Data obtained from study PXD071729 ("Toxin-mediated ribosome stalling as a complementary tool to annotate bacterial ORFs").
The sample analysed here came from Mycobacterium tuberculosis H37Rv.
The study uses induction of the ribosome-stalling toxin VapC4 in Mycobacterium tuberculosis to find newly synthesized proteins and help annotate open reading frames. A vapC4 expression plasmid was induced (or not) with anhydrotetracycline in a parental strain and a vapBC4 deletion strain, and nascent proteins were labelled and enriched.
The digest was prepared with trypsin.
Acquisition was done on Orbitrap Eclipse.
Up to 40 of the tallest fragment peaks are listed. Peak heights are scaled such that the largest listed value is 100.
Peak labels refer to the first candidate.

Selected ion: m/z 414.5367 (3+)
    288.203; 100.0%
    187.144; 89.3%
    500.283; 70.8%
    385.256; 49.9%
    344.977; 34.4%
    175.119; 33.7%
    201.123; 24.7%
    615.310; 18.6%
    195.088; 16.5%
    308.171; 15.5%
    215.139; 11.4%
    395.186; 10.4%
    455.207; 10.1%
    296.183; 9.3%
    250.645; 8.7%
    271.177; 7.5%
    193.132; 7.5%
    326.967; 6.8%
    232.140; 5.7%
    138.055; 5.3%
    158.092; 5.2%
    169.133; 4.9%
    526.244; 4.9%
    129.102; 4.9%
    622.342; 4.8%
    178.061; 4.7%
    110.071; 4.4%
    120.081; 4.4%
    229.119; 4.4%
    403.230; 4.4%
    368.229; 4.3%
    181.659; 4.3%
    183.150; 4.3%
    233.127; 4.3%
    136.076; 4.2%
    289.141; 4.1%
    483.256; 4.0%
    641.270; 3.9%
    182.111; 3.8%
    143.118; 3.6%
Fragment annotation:
288.20	y(2)
500.28	y(4)
385.26	y(3)
175.12	y(1)
195.09	b(2)
308.17	b(3)
455.21	b(4)
250.65	y(4)²⁺
271.18	y(2)-NH3
193.13	y(3)²⁺
158.09	y(1)-NH3
526.24	b(5)
110.07	imm H
368.23	y(3)-NH3
483.26	y(4)-NH3
641.27	b(6)
Leading candidate: GHLM(+15.99)ADTDPLR - confident, 99%
Matched intensity: 56%; Bond coverage: 9 of 10; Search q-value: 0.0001; Protein: Multifunctional 2-oxoglutarate metabolism enzyme (kgd, P9WIS5); Residues: 383-393